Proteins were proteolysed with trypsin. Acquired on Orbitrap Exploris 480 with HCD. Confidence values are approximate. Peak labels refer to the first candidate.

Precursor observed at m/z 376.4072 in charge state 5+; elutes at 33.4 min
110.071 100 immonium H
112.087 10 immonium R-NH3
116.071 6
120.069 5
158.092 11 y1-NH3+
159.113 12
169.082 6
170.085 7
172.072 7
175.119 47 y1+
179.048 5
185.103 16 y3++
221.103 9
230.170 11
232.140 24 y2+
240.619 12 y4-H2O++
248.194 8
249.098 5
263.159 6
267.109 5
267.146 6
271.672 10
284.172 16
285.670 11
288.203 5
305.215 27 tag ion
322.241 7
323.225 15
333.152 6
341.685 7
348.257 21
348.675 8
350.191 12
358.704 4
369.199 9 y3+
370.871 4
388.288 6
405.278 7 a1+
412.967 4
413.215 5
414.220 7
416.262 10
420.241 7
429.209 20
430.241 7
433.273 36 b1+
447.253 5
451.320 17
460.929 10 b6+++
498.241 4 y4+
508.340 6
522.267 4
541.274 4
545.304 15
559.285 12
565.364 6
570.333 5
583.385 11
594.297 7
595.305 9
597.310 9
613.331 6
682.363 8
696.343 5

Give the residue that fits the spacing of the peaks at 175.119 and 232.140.
The peaks are 57.021 apart, matching glycine (G) with residue mass 57.021.

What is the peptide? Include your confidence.
[TMTpro]-QRDEK[TMTpro]DEHGR (prob. 95%)

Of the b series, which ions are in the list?
b1 and b6.

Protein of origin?
Heterogeneous nuclear ribonucleoprotein U-like protein 2 (HNRNPUL2, Q1KMD3), residues 203 to 212.